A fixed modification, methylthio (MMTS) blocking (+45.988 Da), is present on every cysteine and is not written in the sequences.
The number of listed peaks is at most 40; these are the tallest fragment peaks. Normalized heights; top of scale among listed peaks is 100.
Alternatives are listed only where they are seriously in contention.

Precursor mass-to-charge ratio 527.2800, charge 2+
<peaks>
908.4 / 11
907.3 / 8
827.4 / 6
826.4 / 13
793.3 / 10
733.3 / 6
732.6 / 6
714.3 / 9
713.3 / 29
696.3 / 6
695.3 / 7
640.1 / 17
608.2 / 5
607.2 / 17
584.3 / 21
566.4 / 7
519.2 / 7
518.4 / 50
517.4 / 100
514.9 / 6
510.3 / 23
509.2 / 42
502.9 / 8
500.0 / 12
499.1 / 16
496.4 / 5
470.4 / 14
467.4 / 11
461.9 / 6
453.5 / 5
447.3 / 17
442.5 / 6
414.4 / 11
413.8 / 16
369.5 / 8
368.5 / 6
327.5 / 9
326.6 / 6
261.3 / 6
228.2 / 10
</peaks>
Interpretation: GGLLEHWNK
Est. probability: 99%
Mods: none | Formula: C48H72N14O13 | Mass error: +4.9 ppm | Intensity explained: 35% | Bond coverage: 7 of 8 | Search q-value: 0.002 | Protein match: Probable enoyl-CoA hydratase, mitochondrial (BEMITA_LOCUS11625, A0A9P0AK08) | Organism: Bemisia tabaci | Neutral mass: 1052.545 Da
Interpreted peaks: 261.3 [y2], 447.3 [y3], 584.3 [y4], 713.3 [y5], 826.4 [y6], 413.8 [y6^2], 499.1 [y8^2], 228.2 [b3], 607.2 [b6], 793.3 [b7], 907.3 [b8], 695.3 [y5-H2O], 470.4 [y7^2 or b5], 608.2 [b6 isotope], 714.3 [y5 isotope], 827.4 [y6 isotope]

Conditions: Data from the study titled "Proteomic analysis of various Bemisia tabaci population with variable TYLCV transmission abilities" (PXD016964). Biological source: Bemisia tabaci. Digested with trypsin. Recorded on LTQ Orbitrap Velos. MS2 resolution: low (0.5 m/z tolerance).